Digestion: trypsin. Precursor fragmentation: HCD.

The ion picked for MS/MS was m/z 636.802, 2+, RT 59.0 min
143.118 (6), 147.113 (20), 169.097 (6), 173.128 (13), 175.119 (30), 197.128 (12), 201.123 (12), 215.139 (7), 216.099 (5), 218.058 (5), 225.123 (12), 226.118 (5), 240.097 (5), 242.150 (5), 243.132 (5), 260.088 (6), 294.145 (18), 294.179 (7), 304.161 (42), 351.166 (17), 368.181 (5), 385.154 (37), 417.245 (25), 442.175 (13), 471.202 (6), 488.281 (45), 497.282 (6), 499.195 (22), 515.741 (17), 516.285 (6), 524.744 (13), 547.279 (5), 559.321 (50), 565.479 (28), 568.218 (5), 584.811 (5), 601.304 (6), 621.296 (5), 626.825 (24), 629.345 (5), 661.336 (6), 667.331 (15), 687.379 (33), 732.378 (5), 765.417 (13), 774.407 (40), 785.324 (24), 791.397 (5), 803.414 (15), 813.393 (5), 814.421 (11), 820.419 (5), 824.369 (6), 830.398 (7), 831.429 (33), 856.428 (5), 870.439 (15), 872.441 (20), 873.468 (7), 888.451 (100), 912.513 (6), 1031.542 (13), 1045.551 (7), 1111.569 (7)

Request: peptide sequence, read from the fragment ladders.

A precursor at m/z 636.802 with charge 2+ means a neutral mass of 1271.589 Da.

y ladder, read from the C-terminal end, beginning with water plus a proton (19.018):
y1 175.119: +156.101 = R
y2 304.161: +129.042 = E
y3 417.245: +113.084 = L/I
y4 488.281: +71.036 = A
y5 559.321: +71.040 = A
y6 687.379: +128.058 = Q
y7 774.407: +87.028 = S
y8 831.429: +57.022 = G
y9 888.451: +57.022 = G
Going from the last y ion to the whole peptide (MH+): 384.15 = an unassigned stretch

b-ion ladder, read starting at the N-terminus, from a single proton (1.007):
b? 225.123: +224.116 = an unassigned stretch
b? 385.154: +160.031 = C(+57.02)
b? 442.175: +57.021 = G
b? 499.195: +57.020 = G
b? 785.324: +286.129 = an unassigned stretch

These steps get as far as [224.116 Da]C[Carbamidomethyl]GGSQAALER, leaving the gaps open. L is written for L/I.

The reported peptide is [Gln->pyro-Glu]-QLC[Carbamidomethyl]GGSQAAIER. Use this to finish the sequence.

The gap of 224.116 is [Gln->pyro-Glu]-QL, calculated 224.116.
Total: 1271.593 Da calculated, 1271.589 Da from the precursor.

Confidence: 99%
Peak annotations: 175.119 = y1+, 304.161 = y2+, 417.245 = y3+, 488.281 = y4+, 559.321 = y5+, 687.379 = y6+, 774.407 = y7+, 831.429 = y8+, 888.451 = y9+, 524.744 = y10++, 225.123 = b2+, 385.154 = b3+, 442.175 = b4+, 499.195 = b5+, 785.324 = b8+, 870.439 = y9-H2O+, 515.741 = y10-H2O++, 568.218 = b6-H2O+, 197.128 = a2+, 471.202 = a5+, 215.139 = IE-CO internal, 216.099 = SQ internal, 218.058 = C[Carbamidomethyl]G internal, 243.132 = IE internal